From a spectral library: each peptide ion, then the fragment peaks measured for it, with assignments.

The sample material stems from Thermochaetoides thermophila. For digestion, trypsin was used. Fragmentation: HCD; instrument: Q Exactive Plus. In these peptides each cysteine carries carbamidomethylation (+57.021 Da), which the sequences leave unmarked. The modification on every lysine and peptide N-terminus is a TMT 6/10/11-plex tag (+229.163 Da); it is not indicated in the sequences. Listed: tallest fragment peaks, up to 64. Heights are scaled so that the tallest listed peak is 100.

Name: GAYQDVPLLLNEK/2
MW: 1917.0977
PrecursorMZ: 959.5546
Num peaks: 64
106.616 6
106.621 3
106.672 6
106.677 2
110.071 2
120.080 4
136.075 2 imm(Y)
138.054 2
173.461 4
173.470 14
175.118 3
183.149 2 internal-PL-28
204.086 3
211.144 3 internal-PL
230.170 35 whole tag
248.180 8
287.191 8 b_1
324.227 2 internal-PLL
330.233 6 a_2
358.227 12 b_2
376.275 23 y_1
477.322 3
493.295 5 a_3
505.317 11 y_2
521.291 12 b_3
619.360 21 y_3
621.355 3 a_4
649.350 10 b_4
674.697 2
675.423 9
692.391 4
732.444 17 y_4
763.372 6
764.376 100 b_5
774.396 2
816.436 4
835.450 8 a_6
845.529 11 y_5
862.443 2
863.443 45 b_6
898.536 4
933.489 4
936.543 2
937.571 3
950.548 9 precursor-18^2
951.044 19 precursor-17^2
1011.538 3
1037.646 2 y_7-18
1038.636 4 y_7-17
1045.583 3 a_8
1055.664 67 y_7
1073.577 11 b_8
1154.730 26 y_8
1186.669 13 b_9
1269.759 8 y_9
1298.728 2
1299.739 6 b_10
1397.811 4 y_10
1542.828 2 b_12
1543.838 3 b_12 13C
1560.861 4
1759.976 3
1760.973 10
1763.977 4
Confidence: 0.99

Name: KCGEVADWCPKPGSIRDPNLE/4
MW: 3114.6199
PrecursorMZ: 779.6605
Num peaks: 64
173.468 51
175.118 12
230.169 37 whole tag
248.180 13
337.706 9
376.274 13
386.214 11
450.249 10
467.263 17 b_4^2
516.799 14 b_5^2
552.315 11 b_6^2
577.310 28
606.348 14
607.332 9
609.830 100 b_7^2
614.324 17
616.287 18
661.853 46
662.104 43
673.696 60 b_11^3
702.867 12 b_8^2
710.391 9
714.877 13
715.128 10
722.328 38
735.897 8
736.150 18
736.403 11
743.147 11
743.395 9
747.898 14
750.376 12
750.626 21
750.879 19
761.440 13
768.888 15
771.423 13
774.053 20
774.921 13
775.158 18 precursor-18^4
775.408 36 precursor-17^4
775.656 25 precursor-17^4 13C
776.440 32 y_12^2
782.884 24 b_9^2
789.432 15
791.428 18
830.092 10
844.378 12
856.454 16 y_7
865.464 29
876.454 12
882.136 18 b_17^3
888.462 13
895.418 23
949.491 30 y_14^2
949.993 42 y_14^2 13C
986.500 11
986.837 49
1000.504 12 y_9
1001.525 8 b_11-17^2
1042.518 11 y_16^2
1097.556 61 y_10
1160.580 12
1218.652 10 b_7
Confidence: 0.99

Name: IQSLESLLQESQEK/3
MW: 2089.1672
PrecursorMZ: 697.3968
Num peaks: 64
120.080 38
136.076 9
173.466 31
230.170 30 whole tag
242.149 13 internal-LQ
248.180 20
258.108 13 internal-QE
312.174 10
347.693 9
361.704 9
376.275 100 y_1
417.220 14
435.249 18
444.255 9
447.311 16
451.731 52
460.736 20
471.313 8 b_2
505.317 48 y_2
507.315 25
507.757 9
525.265 15
551.302 14
558.344 19 b_3
560.396 12
608.323 50
616.348 11 y_3-17
621.358 38
633.375 22 y_3
659.346 17
671.427 25 b_4
683.384 9
689.440 8
694.378 13
720.408 62 y_4
765.414 24
768.427 49
772.428 30
800.472 40 b_5
832.435 12
833.434 23
849.450 45 y_5
869.492 50 b_6-18
880.437 8
885.514 31
887.503 71 b_6
897.465 43
902.454 38
920.466 27
949.475 8
960.484 19 y_6-17
977.508 31 y_6
982.576 24 b_7-18
1000.587 56 b_7
1010.555 19
1020.517 16
1032.517 9
1067.535 30
1093.553 12
1113.667 25 b_8
1133.601 9
1180.613 9
1227.661 9
1309.653 8
Confidence: 0.99